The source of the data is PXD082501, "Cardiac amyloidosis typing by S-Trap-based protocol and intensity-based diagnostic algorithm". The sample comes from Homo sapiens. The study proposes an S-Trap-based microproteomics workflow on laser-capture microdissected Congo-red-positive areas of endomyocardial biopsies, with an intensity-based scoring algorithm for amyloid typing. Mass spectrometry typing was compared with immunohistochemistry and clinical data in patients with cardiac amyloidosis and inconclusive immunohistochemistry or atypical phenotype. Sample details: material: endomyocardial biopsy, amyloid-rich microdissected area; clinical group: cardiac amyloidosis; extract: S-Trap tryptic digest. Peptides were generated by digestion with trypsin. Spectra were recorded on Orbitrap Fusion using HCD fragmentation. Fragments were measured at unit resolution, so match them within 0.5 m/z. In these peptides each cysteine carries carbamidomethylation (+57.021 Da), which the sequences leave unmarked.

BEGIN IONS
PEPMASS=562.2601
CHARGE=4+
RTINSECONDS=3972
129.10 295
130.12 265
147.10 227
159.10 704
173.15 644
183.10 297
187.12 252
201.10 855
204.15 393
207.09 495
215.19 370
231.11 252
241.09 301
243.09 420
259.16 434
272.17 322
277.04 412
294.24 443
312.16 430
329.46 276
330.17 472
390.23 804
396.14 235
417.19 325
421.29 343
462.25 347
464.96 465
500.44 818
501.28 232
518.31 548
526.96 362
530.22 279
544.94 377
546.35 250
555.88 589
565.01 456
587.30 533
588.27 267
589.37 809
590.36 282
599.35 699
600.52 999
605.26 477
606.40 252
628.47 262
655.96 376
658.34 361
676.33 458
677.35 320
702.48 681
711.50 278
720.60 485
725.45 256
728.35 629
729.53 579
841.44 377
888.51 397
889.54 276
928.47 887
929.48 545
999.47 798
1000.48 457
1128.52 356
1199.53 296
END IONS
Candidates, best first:
  M[Oxidation]ELQSALEEAEASLEHEEGK (confidence 99%)
PTMs: oxidation on M1 | Molecular formula: C92H148N24O39S | Calculated monoisotopic mass: 2245.0056 Da | Bond coverage: 15 of 19 | Neutral mass: 2245.011 Da | Order not fixed by the main ion series: M1-E2, L7-E9
Peak annotations: 147.10 y1+, 204.15 y2+, 462.25 y4+, 599.35 y5+, 728.35 y6+, 841.44 y7+, 928.47 y8+, 999.47 y9+, 1128.52 y10+, 565.01 y10++, 1199.53 y11+, 600.52 y11++, 277.04 b2+, 390.23 b3+, 518.31 b4+, 605.26 b5+, 676.33 b6+, 129.10 y1-H2O+, 187.12 y2-NH3+, 587.30 b5-H2O+, 658.34 b6-H2O+, 606.40 b5+ M+1, 929.48 y8+ M+1, 1000.48 y9+ M+1